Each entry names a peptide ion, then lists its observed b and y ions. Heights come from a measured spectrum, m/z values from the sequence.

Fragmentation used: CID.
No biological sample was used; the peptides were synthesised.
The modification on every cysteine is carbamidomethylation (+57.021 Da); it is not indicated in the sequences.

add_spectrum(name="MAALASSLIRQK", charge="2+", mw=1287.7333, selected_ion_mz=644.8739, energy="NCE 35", mz_array=np.array([203.085,274.122,275.171,387.206,416.256,431.272,451.775,458.243,507.792,508.317,544.357,545.275,571.821,579.354,632.307,657.441,744.473,745.391,831.505,858.475,902.542,1014.576,1015.626,1086.663,1142.635,1157.700]), intensity_array=np.array([8,49,7,11,6,41,7,11,2,23,83,9,3,9,4,20,39,16,99,5,100,21,20,10,14,2]), ann=["b2","b3","y2","b4","y7++","y3","y8++","b5","b10++","y9++","y4","b6","b11++","y11++","b7","y5","y6","b8","y7","b9","y8","b10","y9","y10","b11","y11"])

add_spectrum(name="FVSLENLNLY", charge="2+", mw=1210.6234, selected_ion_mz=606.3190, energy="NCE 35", mz_array=np.array([182.081,247.144,295.165,334.176,409.208,447.260,522.292,576.303,636.335,690.346,765.378,803.430,878.462,917.473,965.494,1030.557]), intensity_array=np.array([24,3,24,3,20,6,19,46,40,14,9,32,3,36,4,100]), ann=["y1","b2","y2","b3","y3","b4","y4","b5","y5","b6","y6","b7","y7","b8","y8","b9"])

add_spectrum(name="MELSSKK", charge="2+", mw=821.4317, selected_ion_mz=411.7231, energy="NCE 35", mz_array=np.array([147.113,261.090,275.208,281.682,338.670,346.203,362.240,374.174,449.272,461.206,548.238,562.356,676.333,691.398]), intensity_array=np.array([5,49,1,2,2,4,5,10,26,3,2,100,4,27]), ann=["y1","b2","y2","y5++","b6++","y6++","y3","b3","y4","b4","b5","y5","b6","y6"])

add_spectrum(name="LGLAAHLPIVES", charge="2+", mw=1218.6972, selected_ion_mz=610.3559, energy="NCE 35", mz_array=np.array([235.092,334.161,355.234,443.779,447.245,493.313,525.303,544.298,557.835,563.330,657.382,676.414,773.467,794.441,865.478,886.551,936.515,985.619,1114.662]), intensity_array=np.array([6,5,2,2,1,11,1,26,100,2,2,9,3,1,2,26,2,51,1]), ann=["y2","y3","b4","b9++","y4","b10++","y10++","y5","b11++","b6","y6","b7","b8","y7","y8","b9","y9","b10","b11"])

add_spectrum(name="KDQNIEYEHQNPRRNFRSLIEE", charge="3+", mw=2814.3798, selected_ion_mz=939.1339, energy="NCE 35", mz_array=np.array([582.312,599.315,700.315,708.889,728.357,746.404,748.842,765.910,826.892,829.940,893.473,898.469,904.943,961.964,962.990,1007.516,1020.463,1035.499,1044.522,1109.043,1113.549,1157.522,1165.585,1213.607,1222.607,1270.149,1285.581,1286.636,1344.150,1399.624]), intensity_array=np.array([19,6,12,25,19,6,12,12,12,12,19,62,12,19,12,12,25,56,100,50,12,37,31,25,12,25,6,31,25,12]), ann=["y9++","b5","b11++","y11++","b6","y6","b12++","y12++","b13++","y13++","y7","y14++","b14++","b15++","y15++","y8","b8","b16++","y16++","y17++","b17++","b9","y18++","b19++","y19++","b20++","b10","y20++","y21++","b11"])